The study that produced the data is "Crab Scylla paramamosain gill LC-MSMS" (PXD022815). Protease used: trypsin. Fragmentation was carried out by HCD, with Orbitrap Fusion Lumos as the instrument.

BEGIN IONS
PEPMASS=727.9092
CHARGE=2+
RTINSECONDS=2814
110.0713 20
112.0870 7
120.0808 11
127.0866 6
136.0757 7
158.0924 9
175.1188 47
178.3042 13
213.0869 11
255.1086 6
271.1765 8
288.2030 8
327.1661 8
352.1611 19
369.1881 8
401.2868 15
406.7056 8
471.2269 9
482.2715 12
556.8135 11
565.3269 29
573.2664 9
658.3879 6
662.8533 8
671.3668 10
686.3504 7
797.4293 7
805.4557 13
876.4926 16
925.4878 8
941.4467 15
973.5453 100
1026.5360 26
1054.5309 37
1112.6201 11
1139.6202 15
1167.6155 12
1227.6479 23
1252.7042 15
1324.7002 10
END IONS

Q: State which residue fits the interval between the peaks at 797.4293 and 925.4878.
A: Difference 128.0585, in line with glutamine (Q) (residue mass 128.0586).

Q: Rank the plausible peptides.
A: IPDRPAFQELIR (99%)

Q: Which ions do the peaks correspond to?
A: y1 +R = 175.1188; y2 +I = 288.2030; y3 +L = 401.2868; y5 +QE = 658.3879; y6 +F = 805.4557; y7 +A = 876.4926; y8 +P = 973.5453; y9^2 +R = 565.3269; y11^2 +PD = 671.3668; b4 = 482.2715; b7 +PAF = 797.4293; b8 +Q = 925.4878; b9 +E = 1054.5309; b10 +L = 1167.6155; y1-17 = 158.0924; y2-17 = 271.1765; y9-17 = 1112.6201; y9-17^2 = 556.8135; y10-17 = 1227.6479; y11-17 = 1324.7002; y11-17^2 = 662.8533; a9 = 1026.5360; a10 = 1139.6202; internal PD = 213.0869; internal PDR = 369.1881; internal PAFQE = 573.2664; internal PAFQEL = 686.3504; imm R-17 = 112.0870; imm F = 120.0808

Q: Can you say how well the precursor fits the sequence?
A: Taking 727.9094 as the calculated m/z, the error equals -0.2 ppm.

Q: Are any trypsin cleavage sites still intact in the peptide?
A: It has none.